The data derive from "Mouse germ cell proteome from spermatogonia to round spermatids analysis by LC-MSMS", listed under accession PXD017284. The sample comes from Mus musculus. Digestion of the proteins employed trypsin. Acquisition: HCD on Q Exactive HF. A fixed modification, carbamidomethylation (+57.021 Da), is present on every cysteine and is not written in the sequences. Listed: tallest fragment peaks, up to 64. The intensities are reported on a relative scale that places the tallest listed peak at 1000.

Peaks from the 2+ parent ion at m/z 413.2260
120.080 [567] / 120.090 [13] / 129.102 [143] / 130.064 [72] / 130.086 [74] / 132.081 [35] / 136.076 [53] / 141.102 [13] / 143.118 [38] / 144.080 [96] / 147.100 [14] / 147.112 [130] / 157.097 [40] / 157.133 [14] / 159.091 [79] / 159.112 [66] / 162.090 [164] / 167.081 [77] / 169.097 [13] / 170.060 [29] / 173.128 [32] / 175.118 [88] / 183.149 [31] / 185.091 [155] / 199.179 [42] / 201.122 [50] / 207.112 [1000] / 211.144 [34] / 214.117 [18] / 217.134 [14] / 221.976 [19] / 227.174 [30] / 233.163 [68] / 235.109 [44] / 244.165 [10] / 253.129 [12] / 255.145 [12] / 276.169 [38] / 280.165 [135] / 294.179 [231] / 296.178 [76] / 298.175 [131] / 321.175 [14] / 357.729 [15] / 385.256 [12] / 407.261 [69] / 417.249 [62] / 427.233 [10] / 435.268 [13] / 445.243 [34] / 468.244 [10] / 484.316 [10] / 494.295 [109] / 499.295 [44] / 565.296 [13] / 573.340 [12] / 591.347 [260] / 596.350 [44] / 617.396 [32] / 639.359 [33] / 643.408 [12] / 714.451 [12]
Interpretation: SFPSIFK
Chance of being right: 80%
Lower-ranked matches: SFPSLFK (confidence 15%)
Mass alone cannot separate the I and L versions.
Measured neutral mass: 824.437 Da
Assignments (top candidate): 120.080 -> imm. F, 129.102 -> y(1)-H2O, 130.086 -> y(1)-NH3, 147.112 -> y(1), 157.097 -> internal PS-CO, 167.081 -> internal PS-H2O, 173.128 -> internal SI-CO, 185.091 -> internal PS, 201.122 -> internal SI, 207.112 -> a(2), 235.109 -> b(2), 276.169 -> y(2)-H2O, 280.165 -> internal PSI-H2O, 294.179 -> y(2), 296.178 -> y(5)++, 298.175 -> internal PSI, 407.261 -> y(3), 445.243 -> internal FPSI, 494.295 -> y(4), 573.340 -> y(5)-H2O, 591.347 -> y(5)